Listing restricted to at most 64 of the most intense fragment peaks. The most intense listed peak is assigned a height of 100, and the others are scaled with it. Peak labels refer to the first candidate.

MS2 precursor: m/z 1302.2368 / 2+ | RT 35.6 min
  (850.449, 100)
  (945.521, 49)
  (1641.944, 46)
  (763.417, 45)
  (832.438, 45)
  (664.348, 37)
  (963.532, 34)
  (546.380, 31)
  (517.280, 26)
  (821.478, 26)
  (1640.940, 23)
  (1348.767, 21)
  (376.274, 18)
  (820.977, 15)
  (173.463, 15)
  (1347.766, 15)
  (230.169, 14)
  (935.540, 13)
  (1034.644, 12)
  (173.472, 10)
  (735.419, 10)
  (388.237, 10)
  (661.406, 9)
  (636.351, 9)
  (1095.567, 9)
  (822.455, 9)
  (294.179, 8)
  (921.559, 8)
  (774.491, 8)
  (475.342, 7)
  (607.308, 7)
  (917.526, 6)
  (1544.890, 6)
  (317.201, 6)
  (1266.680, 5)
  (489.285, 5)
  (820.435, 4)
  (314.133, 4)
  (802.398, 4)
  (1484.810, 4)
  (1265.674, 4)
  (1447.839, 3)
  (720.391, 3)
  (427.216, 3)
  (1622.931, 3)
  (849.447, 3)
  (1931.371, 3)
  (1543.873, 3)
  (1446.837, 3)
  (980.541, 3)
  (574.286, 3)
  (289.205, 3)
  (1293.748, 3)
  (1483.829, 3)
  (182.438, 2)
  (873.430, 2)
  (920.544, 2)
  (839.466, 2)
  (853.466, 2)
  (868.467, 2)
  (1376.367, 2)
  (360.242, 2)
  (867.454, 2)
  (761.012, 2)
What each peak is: y1 +K[TMT6plex] 376.274 | y2 +V 475.342 | y3 +A 546.380 | y4 +D 661.406 | y5 +L 774.491 | y6 +F 921.559 | y7 +L 1034.644 | y10 +PTD 1347.766 | y11 +V 1446.837 | y13 +PP 1640.940 | y13++ 820.977 | b1 +[TMT6plex]-S 317.201 | b2 +A 388.237 | b3 +E 517.280 | b4 +F 664.348 | b5 +V 763.417 | b6 +S 850.449 | b7 +I 963.532 | y13-H2O 1622.931 | b6-H2O 832.438 | b7-H2O 945.521 | a1 289.205 | a2 360.242 | a3 489.285 | a4 636.351 | a5 735.419 | a6 822.455 | a7 935.540 | internal PPV 294.179 | internal PTD 314.133 | internal PTDL 427.216 | internal PTDLF 574.286 | internal PPVPTD 607.308 | cleaved tag 230.169 | y13++ 13C 821.478 | y10 13C 1348.767 | y11 13C 1447.839
Candidates:
- [TMT6plex]-SAEFVSIPPVPTDLFLDAVK[TMT6plex]: 0.99
Modifications: a TMT 6/10/11-plex tag on the N-terminus and a TMT 6/10/11-plex tag on K20
Molecular formula: C117[13C]8H197N23[15N]2O34
Theoretical neutral mass: 2602.4664 Da
Explained intensity: 81%
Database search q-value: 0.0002
Protein: Branched-chain amino acid aminotransferase-like protein (CTHT_0055720, G0SC31)
Residues: 95-114
Organism: Chaetomium thermophilum
Measured neutral mass: 2602.459 Da
Order not shown by the fragments: P11-D13

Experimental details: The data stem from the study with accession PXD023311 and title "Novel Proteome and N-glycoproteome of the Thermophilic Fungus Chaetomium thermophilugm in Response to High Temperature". Taxonomy: Thermochaetoides thermophila. Proteins were proteolysed with trypsin. Spectra were recorded on Q Exactive Plus using HCD fragmentation.